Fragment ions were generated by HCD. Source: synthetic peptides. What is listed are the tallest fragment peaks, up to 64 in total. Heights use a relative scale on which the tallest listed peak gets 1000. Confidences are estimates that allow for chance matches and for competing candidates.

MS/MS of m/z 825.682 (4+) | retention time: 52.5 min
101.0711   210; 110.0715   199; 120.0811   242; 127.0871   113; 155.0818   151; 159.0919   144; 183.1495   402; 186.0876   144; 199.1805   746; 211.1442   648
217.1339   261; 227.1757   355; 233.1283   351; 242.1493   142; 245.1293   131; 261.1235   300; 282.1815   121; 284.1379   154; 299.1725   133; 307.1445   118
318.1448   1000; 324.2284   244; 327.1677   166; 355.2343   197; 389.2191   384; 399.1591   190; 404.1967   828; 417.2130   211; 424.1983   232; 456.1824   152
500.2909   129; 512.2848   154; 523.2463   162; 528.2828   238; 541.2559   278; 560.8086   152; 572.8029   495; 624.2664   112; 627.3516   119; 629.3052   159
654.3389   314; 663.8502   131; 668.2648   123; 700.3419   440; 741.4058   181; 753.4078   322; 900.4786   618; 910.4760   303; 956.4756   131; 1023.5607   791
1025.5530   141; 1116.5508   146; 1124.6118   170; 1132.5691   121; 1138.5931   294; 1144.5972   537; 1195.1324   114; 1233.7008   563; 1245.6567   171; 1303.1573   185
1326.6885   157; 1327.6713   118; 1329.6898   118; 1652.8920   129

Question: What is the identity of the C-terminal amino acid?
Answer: Residue: lysine (K).

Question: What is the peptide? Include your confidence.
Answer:
1) LLQGPWDTITQQEHPILGQPFFVLHPC(cam)K	firm

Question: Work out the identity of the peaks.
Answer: [(307.1445, "y2+"), (404.1967, "y3+"), (541.2559, "y4+"), (654.3389, "y5+"), (753.4078, "y6+"), (900.4786, "y7+"), (1144.5972, "y9+"), (572.8029, "y9++"), (1329.6898, "y11+"), (1652.8920, "y14+"), (1138.5931, "y19++"), (1195.1324, "y20++"), (1245.6567, "y21++"), (1303.1573, "y22++"), (227.1757, "b2+"), (355.2343, "b3+"), (523.2463, "y4-H2O+"), (199.1805, "a2+"), (299.1725, "int. LQG"), (324.2284, "int. PIL"), (741.4058, "int. PFFVLH"), (101.0711, "imm Q"), (110.0715, "imm H"), (120.0811, "imm F"), (159.0919, "imm W")]

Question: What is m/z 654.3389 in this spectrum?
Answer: m/z 654.3389 is y5+: the last 5 residues (LHPCK), charge 1+.

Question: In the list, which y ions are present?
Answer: y2, y3, y4, y5, y6, y7, y9, y11, y14, y19, y20, y21 and y22.